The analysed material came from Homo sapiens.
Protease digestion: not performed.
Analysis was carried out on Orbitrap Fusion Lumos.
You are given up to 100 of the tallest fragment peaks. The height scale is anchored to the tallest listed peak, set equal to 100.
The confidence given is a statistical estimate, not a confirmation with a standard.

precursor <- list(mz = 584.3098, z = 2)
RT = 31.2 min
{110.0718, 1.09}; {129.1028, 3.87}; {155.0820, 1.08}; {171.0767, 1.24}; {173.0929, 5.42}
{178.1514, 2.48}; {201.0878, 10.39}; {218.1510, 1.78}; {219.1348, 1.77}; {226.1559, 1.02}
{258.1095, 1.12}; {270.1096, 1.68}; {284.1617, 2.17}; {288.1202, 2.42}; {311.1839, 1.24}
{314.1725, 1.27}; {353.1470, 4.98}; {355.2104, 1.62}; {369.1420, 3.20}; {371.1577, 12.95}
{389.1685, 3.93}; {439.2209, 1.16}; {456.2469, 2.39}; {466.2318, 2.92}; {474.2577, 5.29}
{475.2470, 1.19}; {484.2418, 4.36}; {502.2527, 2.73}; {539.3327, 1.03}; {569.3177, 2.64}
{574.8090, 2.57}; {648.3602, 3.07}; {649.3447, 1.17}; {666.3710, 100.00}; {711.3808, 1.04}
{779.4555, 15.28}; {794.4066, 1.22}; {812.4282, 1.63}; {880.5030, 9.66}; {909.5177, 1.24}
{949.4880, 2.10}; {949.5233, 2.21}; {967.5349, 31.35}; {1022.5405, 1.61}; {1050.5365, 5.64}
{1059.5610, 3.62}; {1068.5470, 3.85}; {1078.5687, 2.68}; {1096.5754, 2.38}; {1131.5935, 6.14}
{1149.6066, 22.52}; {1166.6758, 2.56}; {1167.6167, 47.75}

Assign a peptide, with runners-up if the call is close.
AESTLPGRHTV
Certainty: firm
Competing matches: none close

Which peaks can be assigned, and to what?
219.1348 y2
569.3177 y5
666.3710 y6
779.4555 y7
880.5030 y8
967.5349 y9
1096.5754 y10
201.0878 b2
288.1202 b3
389.1685 b4
502.2527 b5
812.4282 b8
949.4880 b9
475.2470 b9²⁺
1050.5365 b10
648.3602 y6-H2O
649.3447 y6-NH3
949.5233 y9-H2O
1078.5687 y10-H2O
270.1096 b3-H2O
371.1577 b4-H2O
484.2418 b5-H2O
173.0929 a2
474.2577 a5
1022.5405 a10
1167.6167 precursor
155.0820 internal PG
311.1839 internal PGR
110.0718 immonium H

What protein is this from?
Histone-arginine methyltransferase METTL23 (METTL23, Q86XA0), residues 168 to 178.